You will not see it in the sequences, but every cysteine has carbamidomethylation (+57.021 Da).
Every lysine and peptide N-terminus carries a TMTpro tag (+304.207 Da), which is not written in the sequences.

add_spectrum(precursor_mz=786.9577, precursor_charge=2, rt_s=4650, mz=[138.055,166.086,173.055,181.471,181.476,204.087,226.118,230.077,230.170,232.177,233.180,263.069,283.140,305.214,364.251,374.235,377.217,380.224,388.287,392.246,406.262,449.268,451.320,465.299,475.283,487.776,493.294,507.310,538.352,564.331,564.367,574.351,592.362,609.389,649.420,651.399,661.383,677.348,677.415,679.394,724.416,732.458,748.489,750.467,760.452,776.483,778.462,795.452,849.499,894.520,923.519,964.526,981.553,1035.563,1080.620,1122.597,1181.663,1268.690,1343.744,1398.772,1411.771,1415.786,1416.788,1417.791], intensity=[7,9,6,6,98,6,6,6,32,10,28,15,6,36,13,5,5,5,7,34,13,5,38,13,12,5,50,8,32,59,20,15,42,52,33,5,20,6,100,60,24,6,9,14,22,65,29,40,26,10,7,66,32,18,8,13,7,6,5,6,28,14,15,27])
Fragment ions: 451.32 [y1 +K]; 538.35 [y2 +S]; 609.39 [y3 +A]; 724.42 [y4 +D]; 795.45 [y5 +A]; 894.52 [y6 +V]; 981.55 [y7 +S]; 1080.62 [y8 +V]; 1181.66 [y9 +T]; 392.25 [b1 +S]; 493.29 [b2 +T]; 592.36 [b3 +V]; 679.39 [b4 +S]; 778.46 [b5 +V]; 849.50 [b6 +A]; 964.53 [b7 +D]; 1035.56 [b8 +A]; 1122.60 [b9 +S]; 475.28 [b2-H2O]; 574.35 [b3-H2O]; 661.38 [b4-H2O]; 760.45 [b5-H2O]; 364.25 [a1]; 465.30 [a2]; 564.37 [a3]; 651.40 [a4]; 750.47 [a5]; 305.21 [intact tag]
Best candidate: STVSVADASK - 99%
Elemental formula: C55[13C]14H119N13[15N]4O23
Precursor mass error: -0.5 ppm
Share of listed intensity explained: 53%
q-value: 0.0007
Observed mass: 1571.901 Da
Peptide ends: one end was not made by the enzyme
Residues whose order the peaks leave open: none

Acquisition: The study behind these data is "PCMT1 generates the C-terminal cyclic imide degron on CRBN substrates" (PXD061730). Species listed for the study: Homo sapiens and Mus musculus. Sample details: run type: fraction series; material: hippocampus; tmt channels: wild type and Crbn knockout mice (4 each); fraction: 4. The enzyme used for digestion was trypsin. Acquisition: HCD on Orbitrap Eclipse.